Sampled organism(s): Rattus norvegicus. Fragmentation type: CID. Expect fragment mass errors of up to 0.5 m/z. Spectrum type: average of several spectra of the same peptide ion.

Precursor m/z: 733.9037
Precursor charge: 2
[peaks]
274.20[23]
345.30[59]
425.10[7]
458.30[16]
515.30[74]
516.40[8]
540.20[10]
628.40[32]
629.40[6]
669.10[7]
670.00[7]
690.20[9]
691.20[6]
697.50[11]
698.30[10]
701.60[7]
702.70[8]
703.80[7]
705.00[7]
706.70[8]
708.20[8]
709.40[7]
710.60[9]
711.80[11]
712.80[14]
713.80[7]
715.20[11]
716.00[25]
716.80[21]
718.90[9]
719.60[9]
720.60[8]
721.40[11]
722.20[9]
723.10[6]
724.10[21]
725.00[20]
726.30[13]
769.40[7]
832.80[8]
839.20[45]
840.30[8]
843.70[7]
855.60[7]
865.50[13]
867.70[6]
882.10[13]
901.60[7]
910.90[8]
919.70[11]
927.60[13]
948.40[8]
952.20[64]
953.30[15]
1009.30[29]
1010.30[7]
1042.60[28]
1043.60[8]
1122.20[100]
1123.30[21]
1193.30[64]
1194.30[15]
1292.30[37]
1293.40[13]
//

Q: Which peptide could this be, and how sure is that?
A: Q(-17.03)EAIDWLLGLAVR
Certainty: 99%

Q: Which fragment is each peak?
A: 274.20 y2 +VR, 345.30 y3 +A, 458.30 y4 +L, 515.30 y5 +G, 628.40 y6 +L, 927.60 y8 +WL, 1042.60 y9 +D, 425.10 b4, 540.20 b5 +D, 726.30 b6 +W, 839.20 b7 +L, 952.20 b8 +L, 1009.30 b9 +G, 1193.30 b11 +LA, 708.20 b6-H2O, 516.40 y5 M+1, 629.40 y6 M+1, 840.30 b7 M+1, 953.30 b8 M+1, 1010.30 b9 M+1, 1043.60 y9 M+1, 1194.30 b11 M+1